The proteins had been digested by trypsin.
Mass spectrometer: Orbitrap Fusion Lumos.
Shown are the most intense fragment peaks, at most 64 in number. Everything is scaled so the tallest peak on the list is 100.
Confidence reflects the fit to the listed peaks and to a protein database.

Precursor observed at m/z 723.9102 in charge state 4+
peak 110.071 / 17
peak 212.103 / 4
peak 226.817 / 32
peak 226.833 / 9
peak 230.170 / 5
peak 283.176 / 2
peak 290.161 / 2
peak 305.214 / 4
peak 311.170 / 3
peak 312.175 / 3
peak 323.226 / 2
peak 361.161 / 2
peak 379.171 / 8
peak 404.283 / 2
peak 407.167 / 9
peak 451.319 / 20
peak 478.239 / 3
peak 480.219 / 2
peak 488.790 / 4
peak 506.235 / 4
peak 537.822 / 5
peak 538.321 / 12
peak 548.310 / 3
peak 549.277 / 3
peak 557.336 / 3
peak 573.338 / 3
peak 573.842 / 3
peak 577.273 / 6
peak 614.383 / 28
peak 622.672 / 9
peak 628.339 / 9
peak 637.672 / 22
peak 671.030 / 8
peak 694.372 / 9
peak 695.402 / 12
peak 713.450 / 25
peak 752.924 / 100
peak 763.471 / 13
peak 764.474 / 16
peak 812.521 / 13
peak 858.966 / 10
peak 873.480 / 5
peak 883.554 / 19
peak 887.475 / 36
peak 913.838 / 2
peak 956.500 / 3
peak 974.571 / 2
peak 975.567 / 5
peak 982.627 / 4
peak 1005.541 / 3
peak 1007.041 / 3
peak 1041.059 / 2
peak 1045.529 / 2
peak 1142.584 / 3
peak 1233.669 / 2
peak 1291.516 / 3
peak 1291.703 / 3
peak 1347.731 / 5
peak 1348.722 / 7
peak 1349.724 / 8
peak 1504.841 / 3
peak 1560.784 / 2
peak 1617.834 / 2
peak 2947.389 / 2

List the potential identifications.
1. [TMTpro]-QGIRPGTVIYDPN[Deamidated]GHVAVVYK[TMTpro] (0.95)

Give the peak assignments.
110.071 [imm(H)], 305.214 [whole tag], 407.167 [internal-PN[Deamidated]GH], 451.319 [y1], 506.235 [internal-PN[Deamidated]GHV], 557.336 [b8^2+], 577.273 [internal-PN[Deamidated]GHVA], 614.383 [y2], 637.672 [b15^3+], 694.372 [b17^3+], 713.450 [y3], 752.924 [b11^2+], 812.521 [y4], 858.966 [b13^2+], 883.554 [y5], 887.475 [b14^2+], 982.627 [y6], 1005.541 [b16^2+], 1041.059 [b17^2+], 1504.841 [b11]

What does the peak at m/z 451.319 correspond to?
m/z 451.319 is y1: the last residue (K), charge 1+.

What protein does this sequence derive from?
YARHG domain-containing protein (Bd2480, Q6MKC2), residues 193 to 213.